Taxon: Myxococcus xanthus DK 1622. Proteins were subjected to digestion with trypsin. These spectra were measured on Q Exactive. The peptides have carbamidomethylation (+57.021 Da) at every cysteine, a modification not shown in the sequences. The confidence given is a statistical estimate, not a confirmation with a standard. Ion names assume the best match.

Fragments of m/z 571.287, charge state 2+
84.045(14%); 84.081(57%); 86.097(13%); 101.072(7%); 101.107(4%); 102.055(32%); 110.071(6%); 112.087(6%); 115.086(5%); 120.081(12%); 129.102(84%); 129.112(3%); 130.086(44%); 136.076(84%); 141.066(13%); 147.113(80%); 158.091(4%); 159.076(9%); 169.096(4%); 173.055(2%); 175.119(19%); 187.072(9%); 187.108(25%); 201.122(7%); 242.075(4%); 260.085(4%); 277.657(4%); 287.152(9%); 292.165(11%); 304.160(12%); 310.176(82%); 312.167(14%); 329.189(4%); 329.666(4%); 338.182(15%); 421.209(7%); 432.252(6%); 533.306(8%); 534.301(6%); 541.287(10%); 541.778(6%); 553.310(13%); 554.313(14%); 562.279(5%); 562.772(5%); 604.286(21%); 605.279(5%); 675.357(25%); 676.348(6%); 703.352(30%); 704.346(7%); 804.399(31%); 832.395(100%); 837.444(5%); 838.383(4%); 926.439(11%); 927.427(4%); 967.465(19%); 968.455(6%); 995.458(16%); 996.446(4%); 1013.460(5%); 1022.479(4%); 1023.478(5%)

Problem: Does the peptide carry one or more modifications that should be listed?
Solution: No reportable modification.

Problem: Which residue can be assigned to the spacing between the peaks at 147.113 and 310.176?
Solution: Observed 163.063, residue mass 163.063, matched to tyrosine (Y).

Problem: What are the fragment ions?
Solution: y1+ +K at 147.113, y2+ +Y at 310.176, b5+ at 604.286, b6+ +V at 703.352, b7+ +E at 832.395, b8+ +Y at 995.458, y1-H2O+ at 129.102, y1-NH3+ at 130.086, y2-H2O+ at 292.165, y3-H2O+ at 421.209, b2-NH3+ at 287.152, a6+ at 675.357, a7+ at 804.399, a8+ at 967.465, precursor-H2O++ at 562.279, precursor-NH3++ at 562.772, int EG-CO at 159.076, int EG at 187.072, imm. E-H2O at 84.045, imm. K-NH3 at 84.081, imm. K at 101.107, imm. E at 102.055, imm. R-NH3 at 112.087, imm. F at 120.081, imm. Y at 136.076

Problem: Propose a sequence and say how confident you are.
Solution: FREGNVEYK (high)